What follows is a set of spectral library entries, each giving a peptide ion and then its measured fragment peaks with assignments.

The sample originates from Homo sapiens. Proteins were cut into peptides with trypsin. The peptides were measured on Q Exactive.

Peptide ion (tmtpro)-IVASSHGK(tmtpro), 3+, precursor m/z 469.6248
305.213 (I=340) [cleaved tag]
323.227 (I=435)
347.235 (I=97)
350.181 (I=69)
388.287 (I=91)
418.293 (I=123) [b1+]
442.270 (I=78)
451.318 (I=231) [y1+]
459.369 (I=134)
508.339 (I=1000) [y2+]
517.369 (I=116) [b2+]
524.245 (I=80)
588.402 (I=125) [b3+]
645.404 (I=94) [y3+]
694.350 (I=279)
744.454 (I=142) [b5-H2O+]
762.468 (I=209) [b5+]
Probability correct: 0.99

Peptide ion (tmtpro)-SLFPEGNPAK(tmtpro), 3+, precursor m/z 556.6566
284.123 (I=78) [internal-PEG]
301.163 (I=90)
305.217 (I=88)
323.224 (I=84)
370.171 (I=45)
381.140 (I=49)
392.245 (I=163) [b1+]
398.166 (I=106) [internal-PEGN]
435.288 (I=56)
445.268 (I=39)
451.319 (I=592) [y1+]
459.369 (I=78)
463.282 (I=438)
477.334 (I=34) [a2+]
505.323 (I=196) [b2+]
506.386 (I=32)
522.354 (I=352) [y2+]
534.356 (I=53)
562.350 (I=620)
612.490 (I=33)
619.407 (I=656) [y3+]
624.401 (I=53) [a3+]
652.397 (I=1000) [b3+]
675.437 (I=47)
704.478 (I=47)
758.527 (I=60)
759.229 (I=66)
790.476 (I=72) [y5+]
804.032 (I=56)
835.958 (I=52)
850.499 (I=74) [a5+]
878.491 (I=105) [b5+]
935.512 (I=130) [b6+]
959.673 (I=65)
1049.550 (I=163) [b7+]
1073.042 (I=69)
1109.930 (I=83)
1254.903 (I=95)
Probability correct: 0.99

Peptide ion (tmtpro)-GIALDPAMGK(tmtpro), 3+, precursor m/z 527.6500
284.124 (I=37) [internal-DPA]
362.235 (I=32) [b1+]
404.241 (I=11) [y5++]
447.325 (I=21) [a2+]
451.319 (I=94) [y1+]
475.320 (I=126) [b2+]
508.341 (I=637) [y2+]
546.357 (I=278) [b3+]
639.382 (I=373) [y3+]
659.441 (I=145) [b4+]
710.419 (I=128) [y4+]
774.468 (I=1000) [b5+]
807.472 (I=41) [y5+]
942.558 (I=135) [b7+]
Probability correct: 0.99

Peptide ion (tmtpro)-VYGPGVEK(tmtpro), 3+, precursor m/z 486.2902
226.155 (I=53)
283.176 (I=39)
305.213 (I=111) [cleaved tag]
361.213 (I=23)
376.287 (I=133) [a1+]
383.191 (I=16) [internal-PGVE]
388.289 (I=41)
389.723 (I=27)
404.281 (I=332) [b1+]
416.256 (I=30)
417.255 (I=36) [y5++]
451.318 (I=578) [y1+]
461.303 (I=10)
468.278 (I=16)
477.296 (I=42)
490.343 (I=19)
539.351 (I=25) [a2+]
556.422 (I=19)
562.351 (I=166) [y2-H2O+]
567.344 (I=256) [b2+]
576.366 (I=20)
580.361 (I=813) [y2+]
624.365 (I=1000) [b3+]
652.393 (I=18)
679.428 (I=95) [y3+]
718.439 (I=23) [y4-H2O+]
736.450 (I=184) [y4+]
750.445 (I=44) [a5+]
778.439 (I=937) [b5+]
849.512 (I=38) [a6+]
877.508 (I=70) [b6+]
Probability correct: 0.90

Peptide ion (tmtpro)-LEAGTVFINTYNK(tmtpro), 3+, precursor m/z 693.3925
329.181 (I=93) [internal-INT]
388.286 (I=95)
418.302 (I=57) [b1+]
426.208 (I=50)
451.323 (I=409) [y1+]
459.369 (I=93)
547.339 (I=126) [b2+]
565.363 (I=833) [y2+]
728.425 (I=468) [y3+]
758.435 (I=206) [b5-H2O+]
776.447 (I=463) [b5+]
829.473 (I=241) [y4+]
857.507 (I=113) [b6-H2O+]
875.515 (I=953) [b6+]
926.493 (I=207) [y5-NH3+]
943.514 (I=496) [y5+]
1022.581 (I=1000) [b7+]
1072.674 (I=187)
Probability correct: 0.90